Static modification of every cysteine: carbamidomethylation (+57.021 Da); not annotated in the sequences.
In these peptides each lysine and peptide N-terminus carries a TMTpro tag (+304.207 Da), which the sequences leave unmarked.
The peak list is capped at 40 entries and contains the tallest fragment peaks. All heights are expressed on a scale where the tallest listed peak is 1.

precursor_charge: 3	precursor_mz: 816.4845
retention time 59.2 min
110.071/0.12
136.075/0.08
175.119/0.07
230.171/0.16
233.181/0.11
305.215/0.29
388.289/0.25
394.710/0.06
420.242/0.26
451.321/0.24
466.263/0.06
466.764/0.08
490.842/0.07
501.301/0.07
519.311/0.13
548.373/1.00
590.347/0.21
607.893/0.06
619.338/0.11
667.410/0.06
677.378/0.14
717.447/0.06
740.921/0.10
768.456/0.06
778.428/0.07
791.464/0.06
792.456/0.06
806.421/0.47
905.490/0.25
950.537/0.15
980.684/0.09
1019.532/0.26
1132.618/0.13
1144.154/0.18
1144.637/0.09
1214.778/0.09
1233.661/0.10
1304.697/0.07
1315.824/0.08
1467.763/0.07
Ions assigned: y1 +K = 451.32 | y2 +P = 548.37 | y3 +K = 980.68 | y3^2 = 490.84 | y5 +AY = 1214.78 | y5^2 = 607.89 | y6 +T = 1315.82 | b1 +D = 420.24 | b2 +V = 519.31 | b3 +A = 590.35 | b4 +S = 677.38 | b5 +E = 806.42 | b6 +V = 905.49 | b7 +N = 1019.53 | b8 +L = 1132.62 | b9 +T = 1233.66 | b10 +A = 1304.70 | b11 +Y = 1467.76 | b12^2 +K = 950.54 | b2-18 = 501.30 | a5 = 778.43 | int(AYK) = 667.41 | int(TAYK) = 768.46 | Y immonium = 136.08 | whole tag = 305.22
Best candidate: DVASEVNLTAYKPK
How sure: 99%
Formula: C92[13C]21H186N20[15N]6O32; Precursor error: +2.6 ppm; Bond coverage: 13 of 13; Source protein: ESF1 homolog (ESF1, Q9H501)

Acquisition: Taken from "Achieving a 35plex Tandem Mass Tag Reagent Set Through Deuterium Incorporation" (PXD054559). The sample material stems from Homo sapiens. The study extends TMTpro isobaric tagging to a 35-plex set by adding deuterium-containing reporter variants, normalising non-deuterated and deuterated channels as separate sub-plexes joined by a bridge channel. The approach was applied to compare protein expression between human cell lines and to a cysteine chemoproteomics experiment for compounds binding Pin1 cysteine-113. Sample details: material: cells. Proteins were digested with trypsin. The spectra were recorded with HCD fragmentation.